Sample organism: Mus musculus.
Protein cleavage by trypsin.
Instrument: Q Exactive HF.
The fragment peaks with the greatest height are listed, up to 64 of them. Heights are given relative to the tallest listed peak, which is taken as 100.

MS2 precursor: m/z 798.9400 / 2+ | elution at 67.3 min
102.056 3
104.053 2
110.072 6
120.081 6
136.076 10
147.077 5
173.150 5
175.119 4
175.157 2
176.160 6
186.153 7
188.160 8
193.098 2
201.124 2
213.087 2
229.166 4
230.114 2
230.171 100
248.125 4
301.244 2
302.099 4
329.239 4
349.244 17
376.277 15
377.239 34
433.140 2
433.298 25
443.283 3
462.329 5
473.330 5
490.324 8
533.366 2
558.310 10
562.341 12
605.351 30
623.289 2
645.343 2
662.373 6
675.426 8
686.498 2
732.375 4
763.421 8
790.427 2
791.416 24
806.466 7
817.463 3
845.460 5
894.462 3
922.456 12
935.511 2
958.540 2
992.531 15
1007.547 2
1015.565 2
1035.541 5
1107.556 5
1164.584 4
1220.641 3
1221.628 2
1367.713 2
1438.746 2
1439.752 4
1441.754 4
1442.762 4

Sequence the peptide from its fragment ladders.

Precursor record: m/z 798.9400 | charge 2+ | neutral mass 1595.865 Da.

y series (read from the C-terminus; start 19.018, water plus a proton):
y1 376.277: +357.259 = K(+229.16)
y2 433.298: +57.021 = G
y3 562.341: +129.043 = E
y4 675.426: +113.085 = L/I
y5 806.466: +131.040 = M
y6 935.511: +129.045 = E
y7 992.531: +57.020 = G
y8 1107.556: +115.025 = D
y9 1220.641: +113.085 = L/I
Between the last y ion and the whole peptide (MH+): 376.23 = F with the terminal +229.16

b series | from N-terminus | start H+ (1.007):
b1 377.239: +376.232 = F with the terminal +229.16
b2 490.324: +113.085 = L/I
b3 605.351: +115.027 = D
b4 662.373: +57.022 = G
b5 791.416: +129.043 = E
b6 922.456: +131.040 = M
b7 1035.541: +113.085 = L/I
b8 1164.584: +129.043 = E
From the last b ion up to MH+ less water: 414.28 = tentatively G + K(+229.16), order unknown

The match is the peptide [+229.1629]-FIDGEMLEGK[+229.1629]. Its calculated mass is 1595.863 Da. Telling L from I takes more than these masses.

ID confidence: 0.99
Marked peaks: 102.056 immonium E; 104.053 immonium M; 120.081 immonium F; 230.171 intact tag; 302.099 DGE internal; 349.244 a1; 376.277 y1; 377.239 b1; 433.140 DGEM internal; 433.298 y2; 462.329 a2; 490.324 b2; 562.341 y3; 605.351 b3; 662.373 b4; 675.426 y4; 763.421 a5; 790.427 parent-17(2+); 791.416 b5; 806.466 y5; 894.462 a6; 922.456 b6; 935.511 y6; 992.531 y7; 1007.547 a7; 1035.541 b7; 1107.556 y8; 1164.584 b8; 1220.641 y9